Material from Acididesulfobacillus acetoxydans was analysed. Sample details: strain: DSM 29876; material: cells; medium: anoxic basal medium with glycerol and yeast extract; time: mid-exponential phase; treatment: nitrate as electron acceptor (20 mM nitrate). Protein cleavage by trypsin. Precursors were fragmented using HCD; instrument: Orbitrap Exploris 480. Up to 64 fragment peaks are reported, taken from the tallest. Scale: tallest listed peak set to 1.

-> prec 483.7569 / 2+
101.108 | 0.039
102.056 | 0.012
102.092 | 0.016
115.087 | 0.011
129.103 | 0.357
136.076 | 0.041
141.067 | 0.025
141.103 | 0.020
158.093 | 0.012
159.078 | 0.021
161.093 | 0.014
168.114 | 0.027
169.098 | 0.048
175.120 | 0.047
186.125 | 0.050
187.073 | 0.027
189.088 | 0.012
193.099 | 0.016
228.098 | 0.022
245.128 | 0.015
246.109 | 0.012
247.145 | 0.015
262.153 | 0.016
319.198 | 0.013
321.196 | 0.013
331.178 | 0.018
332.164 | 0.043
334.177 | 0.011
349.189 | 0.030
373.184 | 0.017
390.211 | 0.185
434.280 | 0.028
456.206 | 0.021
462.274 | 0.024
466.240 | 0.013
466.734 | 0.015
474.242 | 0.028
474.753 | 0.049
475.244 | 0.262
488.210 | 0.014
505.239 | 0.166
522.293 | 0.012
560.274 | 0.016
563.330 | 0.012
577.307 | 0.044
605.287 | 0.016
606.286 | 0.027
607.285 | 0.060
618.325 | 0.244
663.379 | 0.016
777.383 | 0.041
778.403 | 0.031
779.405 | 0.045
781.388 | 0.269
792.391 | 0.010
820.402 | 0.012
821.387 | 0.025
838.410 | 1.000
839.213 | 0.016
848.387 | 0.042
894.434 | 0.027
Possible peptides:
1. KGYLDQSR: confident
Molecular formula: C41H67N13O14
Backbone bonds with an ion: 7 of 7
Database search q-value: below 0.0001
Protein match: UPF0229 protein ABC1477 (DEACI_1901, A0A8S0XWT2)
Location: 17-24
Interpreted peaks: 101.108 = a1 | 136.076 = immonium Y | 158.093 = y1-17 | 168.114 = b2-18 | 169.098 = b2-17 | 175.120 = y1 | 186.125 = b2 | 245.128 = y2-17 | 262.153 = y2 | 321.196 = a3 | 331.178 = b3-18 | 332.164 = b3-17 | 334.177 = int GYL | 349.189 = b3 | 373.184 = y3-17 | 390.211 = y3 | 434.280 = a4 | 462.274 = b4 | 474.753 = precursor-18(2+) | 475.244 = precursor-17(2+) | 488.210 = y4-17 | 505.239 = y4 | 560.274 = b5-17 | 577.307 = b5 | 618.325 = y5 | 781.388 = y6 | 792.391 = b7 | 820.402 = y7-18 | 821.387 = y7-17 | 838.410 = y7